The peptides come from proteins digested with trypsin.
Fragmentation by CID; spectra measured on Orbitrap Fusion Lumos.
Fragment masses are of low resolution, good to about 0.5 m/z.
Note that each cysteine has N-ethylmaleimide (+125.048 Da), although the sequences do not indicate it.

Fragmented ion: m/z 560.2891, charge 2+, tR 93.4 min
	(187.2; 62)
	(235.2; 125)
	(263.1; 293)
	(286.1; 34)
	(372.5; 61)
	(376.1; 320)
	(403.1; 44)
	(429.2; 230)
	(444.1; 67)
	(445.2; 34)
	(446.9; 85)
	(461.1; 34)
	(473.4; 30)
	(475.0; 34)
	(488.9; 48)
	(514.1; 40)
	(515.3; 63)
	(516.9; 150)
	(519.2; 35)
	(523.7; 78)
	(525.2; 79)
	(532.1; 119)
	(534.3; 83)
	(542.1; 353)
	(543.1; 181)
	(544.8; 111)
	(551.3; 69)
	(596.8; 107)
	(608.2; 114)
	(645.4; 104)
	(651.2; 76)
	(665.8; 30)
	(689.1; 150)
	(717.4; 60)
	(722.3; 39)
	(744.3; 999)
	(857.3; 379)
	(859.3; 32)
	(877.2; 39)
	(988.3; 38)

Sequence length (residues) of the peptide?
9 amino acid residues.

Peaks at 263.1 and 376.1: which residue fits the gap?
Subtraction gives 113.0, which matches the residue mass of leucine or isoleucine (L/I) (113.1).

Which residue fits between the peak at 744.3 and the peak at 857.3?
A residue mass of 113.1, that of leucine or isoleucine (L/I), matches the observed gap of 113.0.

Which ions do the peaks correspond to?
403.1 y(3) +LDR, 534.3 y(4) +M, 744.3 y(6) +PL, 857.3 y(7) +L, 429.2 y(7)^2, 988.3 y(8) +M, 263.1 b(2) +MM, 376.1 b(3) +L, 473.4 b(4) +P, 717.4 b(6) +LM, 235.2 a(2), 551.3 prec-18^2

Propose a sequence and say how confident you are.
MMLPLMLDR (99%)

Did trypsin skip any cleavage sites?
It has none.

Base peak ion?
The ion observed at m/z 744.3 is y(6). It represents the last 6 residues (PLMLDR), charge 1+.